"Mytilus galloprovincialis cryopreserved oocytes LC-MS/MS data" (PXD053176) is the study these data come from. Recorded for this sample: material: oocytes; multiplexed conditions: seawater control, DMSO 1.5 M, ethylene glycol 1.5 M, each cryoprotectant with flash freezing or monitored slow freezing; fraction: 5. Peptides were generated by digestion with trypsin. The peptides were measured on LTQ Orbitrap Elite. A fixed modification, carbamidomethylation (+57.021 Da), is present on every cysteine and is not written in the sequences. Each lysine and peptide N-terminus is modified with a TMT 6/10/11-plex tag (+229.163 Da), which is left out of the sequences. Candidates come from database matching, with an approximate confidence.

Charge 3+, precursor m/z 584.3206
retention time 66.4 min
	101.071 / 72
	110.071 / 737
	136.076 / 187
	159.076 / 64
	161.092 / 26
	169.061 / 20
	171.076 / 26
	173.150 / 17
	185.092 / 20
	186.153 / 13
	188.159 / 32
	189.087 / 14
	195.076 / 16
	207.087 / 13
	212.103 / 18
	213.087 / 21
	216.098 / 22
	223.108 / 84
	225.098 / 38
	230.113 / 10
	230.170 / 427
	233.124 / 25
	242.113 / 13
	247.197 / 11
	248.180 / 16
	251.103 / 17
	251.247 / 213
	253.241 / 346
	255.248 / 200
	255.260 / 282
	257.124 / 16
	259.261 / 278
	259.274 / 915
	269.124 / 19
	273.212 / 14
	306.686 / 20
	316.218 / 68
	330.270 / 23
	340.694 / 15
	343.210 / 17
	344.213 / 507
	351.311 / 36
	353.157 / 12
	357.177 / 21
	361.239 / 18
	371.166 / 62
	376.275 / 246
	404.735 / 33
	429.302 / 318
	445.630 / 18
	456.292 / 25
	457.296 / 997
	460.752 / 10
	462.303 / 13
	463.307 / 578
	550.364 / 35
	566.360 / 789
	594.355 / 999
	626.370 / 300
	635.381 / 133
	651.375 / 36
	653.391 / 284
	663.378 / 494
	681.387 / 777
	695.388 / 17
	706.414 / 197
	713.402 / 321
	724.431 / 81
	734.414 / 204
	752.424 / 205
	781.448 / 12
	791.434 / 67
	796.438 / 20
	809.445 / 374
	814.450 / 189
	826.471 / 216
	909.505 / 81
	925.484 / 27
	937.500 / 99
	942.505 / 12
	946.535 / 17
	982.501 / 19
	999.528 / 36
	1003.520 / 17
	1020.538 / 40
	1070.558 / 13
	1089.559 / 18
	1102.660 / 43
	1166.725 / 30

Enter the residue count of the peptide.
Residue count: 12.

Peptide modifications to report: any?
None.

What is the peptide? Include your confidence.
NLHSAGQTSYSK
Confidence in the match: confident
Lower-ranked matches: n/a

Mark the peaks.
mz,ion
101.07,immonium Q
110.07,immonium H
136.08,immonium Y
159.08,int SA
161.09,int TS-CO
171.08,int TS-H2O
189.09,int TS
207.09,int HS-H2O
212.10,int QT-H2O
216.10,int SAG
223.11,int SY-CO
225.10,int HS
230.11,int QT
230.17,tag ion
251.10,int SY
257.12,int AGQ
316.22,a1
344.21,b1
353.16,int HSAG
376.28,y1
429.30,a2
457.30,b2
463.31,y2
566.36,a3
594.36,b3
626.37,y3
653.39,a4
663.38,b4-H2O
681.39,b4
695.39,y4-H2O
713.40,y4
724.43,a5
734.41,b5-H2O
752.42,b5
781.45,a6
791.43,b6-H2O
796.44,y5-H2O
809.45,b6
814.45,y5
909.51,a7
925.48,y6-NH3
937.50,b7
942.51,y6
982.50,y7-NH3
999.53,y7
1020.54,b8-H2O
1070.56,y8

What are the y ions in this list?
y1, y2, y3, y4, y5, y6, y7 and y8.

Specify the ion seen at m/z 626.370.
Peak at m/z 626.370, assigned y3: the last 3 residues (YSK), charge 1+.

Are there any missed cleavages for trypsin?
No, none.

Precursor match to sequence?
The error is -0.9 ppm, given a calculated m/z of 584.3211.